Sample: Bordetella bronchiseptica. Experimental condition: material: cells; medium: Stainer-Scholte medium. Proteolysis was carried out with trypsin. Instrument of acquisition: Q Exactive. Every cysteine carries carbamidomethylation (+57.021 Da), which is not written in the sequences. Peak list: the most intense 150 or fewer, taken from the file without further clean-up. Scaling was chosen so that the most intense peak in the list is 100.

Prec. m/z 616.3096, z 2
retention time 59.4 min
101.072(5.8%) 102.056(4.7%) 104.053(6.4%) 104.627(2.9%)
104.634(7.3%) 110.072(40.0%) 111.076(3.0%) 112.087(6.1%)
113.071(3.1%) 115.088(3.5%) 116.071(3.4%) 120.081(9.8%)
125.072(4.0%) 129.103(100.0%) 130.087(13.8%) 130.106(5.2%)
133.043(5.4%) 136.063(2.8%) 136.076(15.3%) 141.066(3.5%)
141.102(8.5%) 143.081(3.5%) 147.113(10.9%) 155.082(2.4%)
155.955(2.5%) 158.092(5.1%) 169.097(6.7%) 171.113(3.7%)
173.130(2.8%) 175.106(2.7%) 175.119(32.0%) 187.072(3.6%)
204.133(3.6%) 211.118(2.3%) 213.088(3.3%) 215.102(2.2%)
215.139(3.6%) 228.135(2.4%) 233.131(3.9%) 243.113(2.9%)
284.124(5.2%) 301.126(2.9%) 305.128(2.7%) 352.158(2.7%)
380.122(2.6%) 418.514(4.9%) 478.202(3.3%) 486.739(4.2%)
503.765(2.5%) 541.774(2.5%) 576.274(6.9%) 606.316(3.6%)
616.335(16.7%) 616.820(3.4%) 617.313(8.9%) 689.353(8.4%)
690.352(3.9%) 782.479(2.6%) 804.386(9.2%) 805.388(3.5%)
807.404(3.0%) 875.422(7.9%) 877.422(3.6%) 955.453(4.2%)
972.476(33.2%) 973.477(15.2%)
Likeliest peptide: MKPADLTNADR (near certain, 99%)
Modified residues: none; Theoretical neutral mass: 1230.6027 Da; Explained intensity: 29%; Protein match: Alpha/beta hydrolase family protein (L490_4423, A0ABR4RLC7); Residues: 1-11; Taxon: Bordetella bronchiseptica; Observed mass: 1230.605 Da; Residues the ladder does not order: M1-K2, T7-D10
Fragment matches: 175.119 y1, 576.274 y5, 689.353 y6, 804.386 y7, 875.422 y8, 972.476 y9, 486.739 y9²⁺, 158.092 y1-NH3, 955.453 y9-NH3, 284.124 internal PAD, 104.053 imm(M), 112.087 imm(R-NH3), 690.352 y6 iso1, 805.388 y7 iso1, 973.477 y9 iso1